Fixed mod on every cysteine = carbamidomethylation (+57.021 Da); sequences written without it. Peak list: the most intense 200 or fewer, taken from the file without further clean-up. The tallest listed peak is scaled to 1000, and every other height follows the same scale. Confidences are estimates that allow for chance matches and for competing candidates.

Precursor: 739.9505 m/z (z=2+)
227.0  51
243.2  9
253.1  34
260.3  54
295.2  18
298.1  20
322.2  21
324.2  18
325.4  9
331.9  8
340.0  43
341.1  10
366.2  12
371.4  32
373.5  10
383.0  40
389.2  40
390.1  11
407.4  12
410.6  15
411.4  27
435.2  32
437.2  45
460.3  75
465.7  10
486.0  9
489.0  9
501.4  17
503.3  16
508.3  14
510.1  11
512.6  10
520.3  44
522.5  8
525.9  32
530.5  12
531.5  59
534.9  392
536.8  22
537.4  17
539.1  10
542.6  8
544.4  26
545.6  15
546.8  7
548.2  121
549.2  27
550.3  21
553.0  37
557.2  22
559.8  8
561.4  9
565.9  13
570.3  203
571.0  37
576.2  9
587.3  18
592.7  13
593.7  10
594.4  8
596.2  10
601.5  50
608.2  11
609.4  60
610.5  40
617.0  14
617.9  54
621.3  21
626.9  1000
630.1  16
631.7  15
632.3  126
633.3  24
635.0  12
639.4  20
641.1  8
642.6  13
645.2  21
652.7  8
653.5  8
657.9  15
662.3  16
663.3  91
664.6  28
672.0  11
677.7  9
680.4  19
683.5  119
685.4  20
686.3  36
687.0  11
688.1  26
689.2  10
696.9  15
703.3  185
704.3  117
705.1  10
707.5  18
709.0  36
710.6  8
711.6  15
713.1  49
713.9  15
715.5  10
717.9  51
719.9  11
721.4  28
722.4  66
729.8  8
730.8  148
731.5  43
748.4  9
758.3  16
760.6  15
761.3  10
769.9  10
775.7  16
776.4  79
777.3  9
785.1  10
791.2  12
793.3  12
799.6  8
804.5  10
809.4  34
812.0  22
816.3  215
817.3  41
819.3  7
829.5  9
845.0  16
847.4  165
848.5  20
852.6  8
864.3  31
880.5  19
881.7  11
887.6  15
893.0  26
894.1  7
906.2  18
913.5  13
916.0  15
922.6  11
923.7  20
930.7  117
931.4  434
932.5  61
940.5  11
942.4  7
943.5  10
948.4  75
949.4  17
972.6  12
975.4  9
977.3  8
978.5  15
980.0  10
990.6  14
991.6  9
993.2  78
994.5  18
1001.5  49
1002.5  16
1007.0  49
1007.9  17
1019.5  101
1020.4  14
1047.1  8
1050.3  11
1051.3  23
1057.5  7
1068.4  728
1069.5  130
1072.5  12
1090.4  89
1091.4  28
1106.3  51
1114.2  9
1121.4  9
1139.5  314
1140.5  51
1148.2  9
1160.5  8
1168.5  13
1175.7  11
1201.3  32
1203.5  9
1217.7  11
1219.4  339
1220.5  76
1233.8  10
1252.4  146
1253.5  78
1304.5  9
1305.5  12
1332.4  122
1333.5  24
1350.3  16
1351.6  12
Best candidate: LILAHDLATAAELK (0.99)
Calculated mass: 1477.8504 Da | Intensity explained: 65% | Bond coverage: 12 of 13 | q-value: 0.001 | Protein: Pyruvate dehydrogenase E1 component subunit alpha-1, mitochondrial (Os02g0739600, Q6Z5N4) | Organism: Oryza sativa | Residues the ladder does not order: L13-K14
Ion assignments:
b2: 227.0
b3-H2O: 322.2
b3: 340.0
y3: 389.2
y3 iso1: 390.1
a5: 520.3
y10²⁺: 534.9
b5: 548.2
b5 iso1: 549.2
y11²⁺: 570.3
y12²⁺: 626.9
y6: 632.3
y6 iso1: 633.3
b6-H2O: 645.2
b6: 663.3
y13²⁺: 683.5
y7-NH3: 686.3
y7: 703.3
parent-H2O²⁺: 730.8
b7: 776.4
b7 iso1: 777.3
y8: 816.3
y8 iso1: 817.3
b8: 847.4
b8 iso1: 848.5
y9: 931.4
y9 iso1: 932.5
b9: 948.4
b9 iso1: 949.4
b10-H2O: 1001.5
b10-H2O iso1: 1002.5
b10: 1019.5
b10 iso1: 1020.4
y10: 1068.4
y10 iso1: 1069.5
b11: 1090.4
b11 iso1: 1091.4
y11: 1139.5
y11 iso1: 1140.5
b12: 1219.4
b12 iso1: 1220.5
y12: 1252.4
y12 iso1: 1253.5

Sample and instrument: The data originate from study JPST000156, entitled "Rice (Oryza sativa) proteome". The sample was prepared from Oryza sativa. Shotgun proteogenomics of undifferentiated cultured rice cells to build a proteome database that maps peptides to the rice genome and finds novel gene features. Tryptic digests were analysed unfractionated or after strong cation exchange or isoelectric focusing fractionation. The sample: material: undifferentiated cultured cells; extract: tryptic digest; fraction: SCX fraction 5. The proteins underwent trypsin digestion. What were the spectra measured on? LTQ Orbitrap. The fragment scans are low resolution (about ±0.5 m/z).